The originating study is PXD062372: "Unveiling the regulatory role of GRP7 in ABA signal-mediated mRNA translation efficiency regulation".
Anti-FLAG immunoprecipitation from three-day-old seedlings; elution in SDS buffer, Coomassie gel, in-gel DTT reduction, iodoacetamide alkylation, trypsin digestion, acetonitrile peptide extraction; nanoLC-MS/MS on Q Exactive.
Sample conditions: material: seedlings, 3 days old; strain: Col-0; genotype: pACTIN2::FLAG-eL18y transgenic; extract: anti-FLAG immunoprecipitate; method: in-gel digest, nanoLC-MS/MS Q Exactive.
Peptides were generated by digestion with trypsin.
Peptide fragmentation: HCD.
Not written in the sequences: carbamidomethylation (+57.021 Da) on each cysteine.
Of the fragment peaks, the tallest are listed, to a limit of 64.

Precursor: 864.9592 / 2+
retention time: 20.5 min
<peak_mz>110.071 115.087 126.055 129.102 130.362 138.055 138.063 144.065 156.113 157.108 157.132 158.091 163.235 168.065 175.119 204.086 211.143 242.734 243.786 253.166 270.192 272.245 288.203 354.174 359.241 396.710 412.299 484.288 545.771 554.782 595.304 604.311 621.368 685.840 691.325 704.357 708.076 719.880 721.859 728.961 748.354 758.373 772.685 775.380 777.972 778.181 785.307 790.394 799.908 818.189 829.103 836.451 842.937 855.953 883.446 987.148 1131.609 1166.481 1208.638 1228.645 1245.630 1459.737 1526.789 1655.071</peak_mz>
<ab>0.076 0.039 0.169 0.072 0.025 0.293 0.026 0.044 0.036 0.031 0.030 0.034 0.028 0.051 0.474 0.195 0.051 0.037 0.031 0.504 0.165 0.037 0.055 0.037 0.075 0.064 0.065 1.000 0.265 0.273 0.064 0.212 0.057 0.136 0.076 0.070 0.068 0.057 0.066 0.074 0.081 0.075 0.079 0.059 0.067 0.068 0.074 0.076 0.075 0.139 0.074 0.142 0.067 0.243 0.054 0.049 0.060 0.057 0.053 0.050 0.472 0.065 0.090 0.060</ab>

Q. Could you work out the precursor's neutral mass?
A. Take the m/z, subtract 1.00728, multiply what remains by 2, and you get 1727.904 Da.

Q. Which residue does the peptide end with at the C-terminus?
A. The residue is arginine (R).

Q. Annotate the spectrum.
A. 484.288 -> b4, 253.166 -> b2-NH3, 175.119 -> y1, 1245.630 -> y12, 554.782 -> b11^2, 545.771 -> b11-H2O^2, 855.953 -> p-H2O^2, 604.311 -> b12^2, 270.192 -> b2, 836.451 -> y7, 685.840 -> b13^2, 110.071 -> H immonium, 799.908 -> y15-NH3^2, 359.241 -> y3, 721.859 -> y14-NH3^2, 1459.737 -> y14, 595.304 -> b12-H2O^2, 396.710 -> b8^2, 1131.609 -> y10, 775.380 -> b8-NH3, 621.368 -> y5, 288.203 -> y2, 158.091 -> y1-NH3, 157.108 -> y1-H2O

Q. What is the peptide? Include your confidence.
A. IRVN[+0.9840]GGGHTSQVYAIR [99%]